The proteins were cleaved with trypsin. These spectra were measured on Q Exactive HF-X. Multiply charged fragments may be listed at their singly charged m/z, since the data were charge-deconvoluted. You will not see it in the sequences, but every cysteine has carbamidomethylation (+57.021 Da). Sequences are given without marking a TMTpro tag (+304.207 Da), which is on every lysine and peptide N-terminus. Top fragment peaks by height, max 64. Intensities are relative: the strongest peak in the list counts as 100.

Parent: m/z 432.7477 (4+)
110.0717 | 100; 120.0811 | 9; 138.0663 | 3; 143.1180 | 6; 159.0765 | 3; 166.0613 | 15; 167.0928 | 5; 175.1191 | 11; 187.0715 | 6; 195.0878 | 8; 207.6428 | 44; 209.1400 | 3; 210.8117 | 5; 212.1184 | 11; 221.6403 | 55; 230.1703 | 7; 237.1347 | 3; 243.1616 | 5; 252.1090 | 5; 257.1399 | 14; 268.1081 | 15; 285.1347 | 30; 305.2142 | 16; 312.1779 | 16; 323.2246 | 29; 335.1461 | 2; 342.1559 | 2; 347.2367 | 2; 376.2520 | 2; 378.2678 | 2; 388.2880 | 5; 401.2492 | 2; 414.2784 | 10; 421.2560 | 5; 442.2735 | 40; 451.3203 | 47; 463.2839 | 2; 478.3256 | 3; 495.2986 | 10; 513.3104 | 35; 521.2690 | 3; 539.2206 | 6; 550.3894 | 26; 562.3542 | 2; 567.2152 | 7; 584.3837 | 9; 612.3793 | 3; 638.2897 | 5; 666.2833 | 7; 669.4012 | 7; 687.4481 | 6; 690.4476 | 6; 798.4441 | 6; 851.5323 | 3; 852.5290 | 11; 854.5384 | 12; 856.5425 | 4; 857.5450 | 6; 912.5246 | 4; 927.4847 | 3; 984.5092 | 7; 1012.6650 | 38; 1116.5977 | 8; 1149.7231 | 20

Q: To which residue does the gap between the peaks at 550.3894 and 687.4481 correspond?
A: The gap amounts to 137.0587; the matching residue is histidine (H) at residue mass 137.0589.

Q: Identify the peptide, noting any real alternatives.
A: HAVGEEGGHVK
Conf.: near certain
Next best: n/a

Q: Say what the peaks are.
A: y1 (451.32); y2 (550.39); y3 (687.45); y5^2 (401.25); y8 (1116.60); b1 (442.27); b1^2 (221.64); b2 (513.31); b3 (612.38); b4 (669.40); b5 (798.44); b6 (927.48); b7 (984.51); b8^2 (521.27); y6-H2O (912.52); b2-H2O (495.30); a1 (414.28); a3 (584.38); int(GE-CO) (159.08); int(GH-CO) (167.09); int(GE) (187.07); int(GH) (195.09); int(HV-CO) (209.14); int(HV) (237.13); int(GGH) (252.11); immonium H (110.07); tag ion (305.21)

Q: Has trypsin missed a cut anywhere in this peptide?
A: Count: 0.

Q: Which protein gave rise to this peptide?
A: Titin (TTN, Q8WZ42), residues 32503 to 32513.

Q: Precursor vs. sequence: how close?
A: Calculation gives m/z 432.7476, hence an error of +0.3 ppm.